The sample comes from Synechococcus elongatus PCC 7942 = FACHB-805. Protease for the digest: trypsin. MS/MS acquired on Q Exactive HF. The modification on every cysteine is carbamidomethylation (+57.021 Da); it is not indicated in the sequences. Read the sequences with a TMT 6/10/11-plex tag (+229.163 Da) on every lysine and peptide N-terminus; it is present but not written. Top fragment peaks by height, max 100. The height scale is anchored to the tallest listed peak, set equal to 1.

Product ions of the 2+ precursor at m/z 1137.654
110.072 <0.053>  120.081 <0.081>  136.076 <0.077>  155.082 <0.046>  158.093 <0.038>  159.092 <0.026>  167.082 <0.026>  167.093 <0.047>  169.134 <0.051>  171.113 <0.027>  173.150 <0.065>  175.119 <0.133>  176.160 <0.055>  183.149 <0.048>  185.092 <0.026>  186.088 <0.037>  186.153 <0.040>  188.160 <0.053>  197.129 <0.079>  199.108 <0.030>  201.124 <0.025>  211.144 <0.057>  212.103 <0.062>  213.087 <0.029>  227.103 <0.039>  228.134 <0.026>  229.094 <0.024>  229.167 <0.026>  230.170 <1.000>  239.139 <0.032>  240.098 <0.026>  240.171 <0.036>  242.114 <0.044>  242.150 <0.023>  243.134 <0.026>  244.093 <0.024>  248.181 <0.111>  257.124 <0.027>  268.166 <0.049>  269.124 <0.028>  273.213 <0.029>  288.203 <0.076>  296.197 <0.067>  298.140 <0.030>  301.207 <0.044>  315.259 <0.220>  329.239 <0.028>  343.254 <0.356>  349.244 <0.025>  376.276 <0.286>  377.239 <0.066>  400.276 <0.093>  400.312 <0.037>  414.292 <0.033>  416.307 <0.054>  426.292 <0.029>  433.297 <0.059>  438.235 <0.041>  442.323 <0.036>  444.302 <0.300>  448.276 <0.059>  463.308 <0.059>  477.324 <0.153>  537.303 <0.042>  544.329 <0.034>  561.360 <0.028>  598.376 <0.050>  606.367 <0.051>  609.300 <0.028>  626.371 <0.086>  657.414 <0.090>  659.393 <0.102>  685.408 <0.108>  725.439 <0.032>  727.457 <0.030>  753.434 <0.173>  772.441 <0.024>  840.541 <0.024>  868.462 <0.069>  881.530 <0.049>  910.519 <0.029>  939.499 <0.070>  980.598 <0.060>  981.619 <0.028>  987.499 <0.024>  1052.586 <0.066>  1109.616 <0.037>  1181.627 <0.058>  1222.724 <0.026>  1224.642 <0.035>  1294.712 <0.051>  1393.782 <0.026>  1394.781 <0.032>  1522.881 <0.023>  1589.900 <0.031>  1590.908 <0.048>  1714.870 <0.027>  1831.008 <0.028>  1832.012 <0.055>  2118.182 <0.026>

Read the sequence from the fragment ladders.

The precursor's neutral mass is 2273.293 Da, given m/z 1137.654 and charge 2+.

y ladder as read from the C-terminus, with water plus a proton (19.018) as the base:
y1 376.276: +357.258 = K(+229.16)
y2 477.324: +101.048 = T
y3 606.367: +129.043 = E
y4 753.434: +147.067 = F
y5 868.462: +115.028 = D
y6 939.499: +71.037 = A
y7 1052.586: +113.087 = L/I
y8 1181.627: +129.041 = E
y9 1294.712: +113.085 = L/I
y10 1393.782: +99.070 = V
y12 1589.900: +196.118 = a gap that may be P + V (this step gives no order)
y 1831.008: +241.108 = an unassigned stretch
From: last y ion; to: whole peptide (MH+); difference: 443.29 = a gap that may be L/I + T, after taking off the terminal +229.16 (this step gives no order)

Reading from the N-terminal end, the b series starts at a proton (1.007):
b1 343.254: +342.247 = L/I with the terminal +229.16
b2 444.302: +101.048 = T
b4 598.376: +154.074 = a gap that may be G + P (this step gives no order)
b5 685.408: +87.032 = S
b7 881.530: +196.122 = a gap that may be P + V (this step gives no order)
b8 980.598: +99.068 = V
b10 1222.724: +242.126 = a gap that may be E + L/I (this step gives no order)

Combined: LT<154.074>S<196.122>VLELADFETK. These steps give only the mass of each gap. Each L may be isoleucine.

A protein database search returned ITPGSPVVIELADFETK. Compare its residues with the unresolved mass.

PG accounts for the 154.074 gap (calc. 154.074).
PV accounts for the 196.122 gap (calc. 196.121).
Total: 2273.292 Da calculated, 2273.293 Da from the precursor.

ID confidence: firm, 99%
Labelled peaks: 376.276 = y1 +K, 477.324 = y2 +T, 606.367 = y3 +E, 753.434 = y4 +F, 868.462 = y5 +D, 939.499 = y6 +A, 1052.586 = y7 +L, 1181.627 = y8 +E, 1294.712 = y9 +I, 1393.782 = y10 +V, 1589.900 = y12 +PV, 1831.008 = y15 +PGS, 343.254 = b1 +I, 444.302 = b2 +T, 598.376 = b4 +PG, 685.408 = b5 +S, 881.530 = b7 +PV, 980.598 = b8 +V, 1222.724 = b10 +IE, 426.292 = b2-H2O, 315.259 = a1, 416.307 = a2, 657.414 = a5, 242.114 = internal PGS, 296.197 = internal PVV, 438.235 = internal PGSPV, 537.303 = internal PGSPVV, 120.081 = imm. F, 230.170 = intact tag, 1394.781 = y10 isotope, 1590.908 = y12 isotope, 1832.012 = y15 isotope